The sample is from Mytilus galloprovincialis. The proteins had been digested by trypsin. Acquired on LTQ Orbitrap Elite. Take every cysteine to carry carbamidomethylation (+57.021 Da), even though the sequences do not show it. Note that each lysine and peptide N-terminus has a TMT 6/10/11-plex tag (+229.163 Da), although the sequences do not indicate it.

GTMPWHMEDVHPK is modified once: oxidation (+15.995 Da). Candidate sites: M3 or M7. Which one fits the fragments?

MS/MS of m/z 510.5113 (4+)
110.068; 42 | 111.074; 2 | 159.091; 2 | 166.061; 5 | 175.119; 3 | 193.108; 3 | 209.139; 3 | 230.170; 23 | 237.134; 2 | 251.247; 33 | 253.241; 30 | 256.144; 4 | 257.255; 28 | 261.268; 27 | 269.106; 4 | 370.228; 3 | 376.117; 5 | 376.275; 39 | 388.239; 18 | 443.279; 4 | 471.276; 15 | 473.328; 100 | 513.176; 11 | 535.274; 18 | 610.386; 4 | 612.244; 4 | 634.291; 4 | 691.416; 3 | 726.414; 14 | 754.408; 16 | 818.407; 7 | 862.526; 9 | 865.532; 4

Take b3 at 535.274 and b5 at 818.407: this evidence fits M3 and not M7. The site is M3, and the peptide is written GTM[Oxidation]PWHMEDVHPK.

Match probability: 99%
Peak annotations: 159.09 (imm(W)); 209.14 (internal VH-CO); 230.17 (cleaved tag); 237.13 (internal VH); 269.11 (internal HM); 370.23 (b2-H2O); 376.12 (internal MED); 376.28 (y1); 388.24 (b2); 471.28 (b3-CH4SO); 473.33 (y2); 513.18 (internal HMED); 535.27 (b3); 610.39 (y3); 754.41 (b5-CH4SO); 818.41 (b5)